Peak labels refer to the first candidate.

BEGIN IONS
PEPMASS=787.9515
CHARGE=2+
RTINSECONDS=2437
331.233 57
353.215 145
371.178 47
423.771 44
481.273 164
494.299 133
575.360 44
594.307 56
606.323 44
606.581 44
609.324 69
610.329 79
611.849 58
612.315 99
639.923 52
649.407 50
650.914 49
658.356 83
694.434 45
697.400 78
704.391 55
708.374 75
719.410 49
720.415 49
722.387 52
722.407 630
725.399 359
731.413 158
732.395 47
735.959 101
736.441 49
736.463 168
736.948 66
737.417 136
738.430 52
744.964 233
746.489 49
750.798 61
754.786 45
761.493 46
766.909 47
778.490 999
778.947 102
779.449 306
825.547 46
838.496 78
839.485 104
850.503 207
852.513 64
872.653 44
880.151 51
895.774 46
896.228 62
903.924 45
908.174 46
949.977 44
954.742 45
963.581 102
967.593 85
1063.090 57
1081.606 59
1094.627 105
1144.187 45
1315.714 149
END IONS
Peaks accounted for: 331.233 is y3, 494.299 is y4, 609.324 is y5, 737.417 is y6, 850.503 is y7, 963.581 is y8, 1094.627 is y9, 611.849 is y10++, 353.215 is b3, 481.273 is b4, 612.315 is b5, 725.399 is b6, 838.496 is b7, 1081.606 is b9, 1315.714 is b11, 658.356 is b11++, 722.407 is b12++, 719.410 is y6-H2O, 594.307 is b5-H2O, 708.374 is b6-NH3, 778.947 is p-H2O++, 779.449 is p-NH3++
Match: (-17.03)-QKLQMILKDYAKL, probability 99%
Calculated monoisotopic mass: 1573.8902 Da
Precursor error: -1.1 ppm
Intensity explained: 47%
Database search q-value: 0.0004
Source protein: Peroxisomal multifunctional enzyme type 2 (Hsd17b4, P51660)
Location: 723-735
Taxon: Mus musculus
Order taken from the database: Q1-L3

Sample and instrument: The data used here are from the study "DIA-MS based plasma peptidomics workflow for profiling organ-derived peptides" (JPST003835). The sample originates from Mus musculus. Recorded for this sample: material: liver; extract: endogenous peptide extract. The analysis was done without digesting the sample with a protease. The spectra were recorded on timsTOF HT.